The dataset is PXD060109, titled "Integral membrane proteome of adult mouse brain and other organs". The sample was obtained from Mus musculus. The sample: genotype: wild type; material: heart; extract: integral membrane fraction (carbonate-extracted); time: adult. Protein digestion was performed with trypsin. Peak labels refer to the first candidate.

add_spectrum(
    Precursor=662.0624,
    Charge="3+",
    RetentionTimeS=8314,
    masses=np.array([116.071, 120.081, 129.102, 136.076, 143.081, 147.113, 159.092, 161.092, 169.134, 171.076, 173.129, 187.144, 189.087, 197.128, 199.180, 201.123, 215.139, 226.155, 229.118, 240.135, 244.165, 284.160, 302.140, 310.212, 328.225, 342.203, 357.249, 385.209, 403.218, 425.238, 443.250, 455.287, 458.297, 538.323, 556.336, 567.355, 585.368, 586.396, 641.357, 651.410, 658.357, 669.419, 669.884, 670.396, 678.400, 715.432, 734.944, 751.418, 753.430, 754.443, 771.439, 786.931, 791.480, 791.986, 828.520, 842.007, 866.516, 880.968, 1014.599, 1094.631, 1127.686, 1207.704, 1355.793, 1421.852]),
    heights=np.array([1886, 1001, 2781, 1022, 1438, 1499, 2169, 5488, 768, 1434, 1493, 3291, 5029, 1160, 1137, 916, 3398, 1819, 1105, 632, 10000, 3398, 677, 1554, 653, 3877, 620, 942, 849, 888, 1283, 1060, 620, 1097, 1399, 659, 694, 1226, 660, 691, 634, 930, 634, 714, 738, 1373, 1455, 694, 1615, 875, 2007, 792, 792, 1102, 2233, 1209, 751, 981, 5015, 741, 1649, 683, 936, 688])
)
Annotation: 147.113 -> y1 +K | 244.165 -> y2 +P | 357.249 -> y3 +I | 458.297 -> y4 +T | 586.396 -> y5 +K | 715.432 -> y6 +E | 828.520 -> y7 +L | 1014.599 -> y8 +W | 1127.686 -> y9 +I | 1355.793 -> y11 +DL | 678.400 -> y11++ | 734.944 -> y12++ +L | 791.480 -> y13++ +L | 842.007 -> y14++ +T | 189.087 -> b2 +TS | 403.218 -> b4 +LT | 129.102 -> y1-H2O | 226.155 -> y2-H2O | 669.884 -> y11-NH3++ | 171.076 -> b2-H2O | 284.160 -> b3-H2O | 385.209 -> b4-H2O | 161.092 -> a2 | 173.129 -> int SL-CO | 187.144 -> int LT-CO | 197.128 -> int LT-H2O | 201.123 -> int SL | 215.139 -> int LT | 229.118 -> int LD | 310.212 -> int LTL-H2O | 328.225 -> int LTL | 342.203 -> int LLD | 443.250 -> int TLLD | 455.287 -> int LLDL | 159.092 -> W immonium | 791.986 -> y13++ 13C
What it could be:
- TSLTLLDLIWLEKTIPK (99%)
PTMs: none | Precursor error: -0.1 ppm | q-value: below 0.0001 | Stretches of unproven order: T1-S2, D7-L8